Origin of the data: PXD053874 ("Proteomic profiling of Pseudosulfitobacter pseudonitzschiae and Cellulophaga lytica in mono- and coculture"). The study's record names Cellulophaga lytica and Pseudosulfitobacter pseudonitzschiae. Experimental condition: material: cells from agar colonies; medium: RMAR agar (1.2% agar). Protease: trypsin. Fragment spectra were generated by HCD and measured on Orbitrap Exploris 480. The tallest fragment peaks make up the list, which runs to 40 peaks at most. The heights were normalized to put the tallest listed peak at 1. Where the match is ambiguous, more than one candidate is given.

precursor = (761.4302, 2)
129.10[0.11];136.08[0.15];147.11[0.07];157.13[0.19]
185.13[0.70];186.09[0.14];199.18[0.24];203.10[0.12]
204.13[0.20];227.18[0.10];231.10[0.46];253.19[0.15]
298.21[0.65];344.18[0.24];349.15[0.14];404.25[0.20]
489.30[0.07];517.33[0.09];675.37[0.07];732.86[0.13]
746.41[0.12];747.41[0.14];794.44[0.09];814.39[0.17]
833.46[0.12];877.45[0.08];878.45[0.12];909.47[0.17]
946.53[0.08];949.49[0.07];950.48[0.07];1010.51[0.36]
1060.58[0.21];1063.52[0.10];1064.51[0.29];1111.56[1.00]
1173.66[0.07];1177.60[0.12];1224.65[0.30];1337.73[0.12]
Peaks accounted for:
m/z 147.11: y1+ +K
m/z 204.13: y2+ +G
m/z 404.25: y4+ +SI
m/z 517.33: y5+ +L
m/z 794.44: y7+ +NY
m/z 909.47: y8+ +D
m/z 1010.51: y9+ +T
m/z 1111.56: y10+ +T
m/z 1224.65: y11+ +I
m/z 1337.73: y12+ +L
m/z 185.13: b2+ +IA
m/z 298.21: b3+ +L
m/z 129.10: y1-H2O+
m/z 157.13: a2+
m/z 199.18: internal-LI-CO
m/z 203.10: internal-TT
m/z 227.18: internal-LI
m/z 136.08: immonium Y
Interpretation: IALITTDNYLSIGK
Confidence: 99%
Other possibilities: none found
Modified residues: none | Formula: C69H116N16O22 | Calculated monoisotopic mass: 1520.8450 Da | Intensity explained: 60% | Bond coverage: 10 of 13 | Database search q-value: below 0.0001 | Source protein: Transcriptional regulator, LacI family (Celly_0843, F0RCY8) | Protein positions: 187-200 | Protein's organism: Cellulophaga lytica | Precursor neutral mass: 1520.846 Da
Looks chimeric with: TELIDAMAADAGITK [z=2] - b2+ 231.10, b3+ 344.18, y5+ 489.30, y7+ 675.37, y8+ 746.41, y9+ 877.45, y11+ 1063.52